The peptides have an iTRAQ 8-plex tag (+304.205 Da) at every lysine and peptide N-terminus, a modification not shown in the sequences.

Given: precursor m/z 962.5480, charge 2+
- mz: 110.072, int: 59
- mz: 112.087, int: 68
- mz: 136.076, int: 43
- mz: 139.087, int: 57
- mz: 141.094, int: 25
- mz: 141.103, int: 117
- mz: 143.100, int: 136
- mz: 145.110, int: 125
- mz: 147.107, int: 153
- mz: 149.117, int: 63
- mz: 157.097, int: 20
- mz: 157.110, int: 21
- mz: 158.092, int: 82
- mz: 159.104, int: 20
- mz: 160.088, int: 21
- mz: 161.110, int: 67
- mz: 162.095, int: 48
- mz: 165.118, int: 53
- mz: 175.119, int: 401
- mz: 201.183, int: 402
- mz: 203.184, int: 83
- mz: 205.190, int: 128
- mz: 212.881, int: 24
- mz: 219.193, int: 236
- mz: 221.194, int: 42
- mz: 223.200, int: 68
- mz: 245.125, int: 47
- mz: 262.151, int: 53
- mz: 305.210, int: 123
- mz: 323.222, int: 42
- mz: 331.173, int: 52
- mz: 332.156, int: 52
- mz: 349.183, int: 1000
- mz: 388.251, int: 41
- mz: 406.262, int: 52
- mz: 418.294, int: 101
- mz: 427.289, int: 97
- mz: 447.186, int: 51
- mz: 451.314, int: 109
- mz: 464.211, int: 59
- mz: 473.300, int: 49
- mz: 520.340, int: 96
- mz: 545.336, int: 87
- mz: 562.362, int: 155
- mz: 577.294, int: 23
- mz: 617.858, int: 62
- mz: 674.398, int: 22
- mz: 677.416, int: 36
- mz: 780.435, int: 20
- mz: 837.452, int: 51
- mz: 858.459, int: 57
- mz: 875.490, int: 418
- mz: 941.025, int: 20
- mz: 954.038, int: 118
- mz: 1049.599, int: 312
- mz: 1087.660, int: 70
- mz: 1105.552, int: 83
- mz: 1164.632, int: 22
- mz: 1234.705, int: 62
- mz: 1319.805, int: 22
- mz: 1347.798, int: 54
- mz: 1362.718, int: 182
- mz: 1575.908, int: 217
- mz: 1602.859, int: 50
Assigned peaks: 175.12 [y1]; 262.15 [y2]; 349.18 [y3]; 464.21 [y4]; 577.29 [y5]; 837.45 [y7]; 1049.60 [y9]; 1164.63 [y10]; 1362.72 [y12]; 406.26 [b1]; 562.36 [b2]; 875.49 [b5]; 1234.71 [b8]; 617.86 [b8^2]; 1347.80 [b9]; 674.40 [b9^2]; 1575.91 [b11]; 157.11 [y1-18]; 158.09 [y1-17]; 245.13 [y2-17]; 331.17 [y3-18]; 332.16 [y3-17]; 447.19 [y4-17]; 545.34 [b2-17]; 858.46 [b5-17]; 1319.81 [a9]; 954.04 [precursor-17^2]; 112.09 [Imm-R-17]
Candidate: TRPTDLVFIIDSSR - highly likely
Modified residues: only the fixed ones; Precursor mass error: +4.3 ppm; Intensity explained: 57%; Bonds covered: 11 of 13

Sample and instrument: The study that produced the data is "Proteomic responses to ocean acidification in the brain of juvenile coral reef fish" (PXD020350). organism=Acanthochromis polyacanthus. The sample: material: whole brain; time: juvenile, 5 weeks old; extract: protein, tryptic peptides, SCX fractionated; mixed channels: control and elevated CO2 (short-term, long-term, inter-generational) for sensitive and tolerant parental phenotypes. The sample was digested using trypsin. The instrument in this experiment was Q Exactive HF.